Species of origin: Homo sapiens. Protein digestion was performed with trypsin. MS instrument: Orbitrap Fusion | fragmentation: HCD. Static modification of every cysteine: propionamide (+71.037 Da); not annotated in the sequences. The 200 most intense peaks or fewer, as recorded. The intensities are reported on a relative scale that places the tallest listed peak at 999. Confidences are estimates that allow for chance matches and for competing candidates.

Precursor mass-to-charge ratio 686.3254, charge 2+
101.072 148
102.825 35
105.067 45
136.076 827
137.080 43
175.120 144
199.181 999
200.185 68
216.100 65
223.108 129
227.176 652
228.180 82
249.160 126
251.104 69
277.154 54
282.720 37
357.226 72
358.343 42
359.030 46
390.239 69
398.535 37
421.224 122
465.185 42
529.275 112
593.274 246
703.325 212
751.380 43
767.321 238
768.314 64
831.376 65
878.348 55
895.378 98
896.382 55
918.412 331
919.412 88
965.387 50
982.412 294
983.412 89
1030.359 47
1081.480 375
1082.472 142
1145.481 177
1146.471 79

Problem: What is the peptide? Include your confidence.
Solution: ILYSQCGDVM[Oxidation]R
Confidence: near certain, 99%

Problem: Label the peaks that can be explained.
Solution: 101.072 [immonium Q], 136.076 [immonium Y], 137.080 [immonium Y 13C], 175.120 [y(1)+], 199.181 [a(2)+], 200.185 [a(2)+ 13C], 216.100 [int SQ], 223.108 [int YS-CO], 227.176 [b(2)+], 228.180 [b(2)+ 13C], 249.160 [int LY-CO], 251.104 [int YS], 277.154 [int LY], 357.226 [y(3)-CH4SO+], 390.239 [b(3)+], 421.224 [y(3)+], 529.275 [y(5)-CH4SO+], 593.274 [y(5)+], 703.325 [y(6)-CH4SO+], 767.321 [y(6)+], 831.376 [y(7)-CH4SO+], 878.348 [y(7)-NH3+], 895.378 [y(7)+], 896.382 [y(7)+ 13C], 918.412 [y(8)-CH4SO+], 919.412 [y(8)-CH4SO+ 13C], 965.387 [y(8)-NH3+], 982.412 [y(8)+], 983.412 [y(8)+ 13C], 1081.480 [y(9)-CH4SO+], 1145.481 [y(9)+]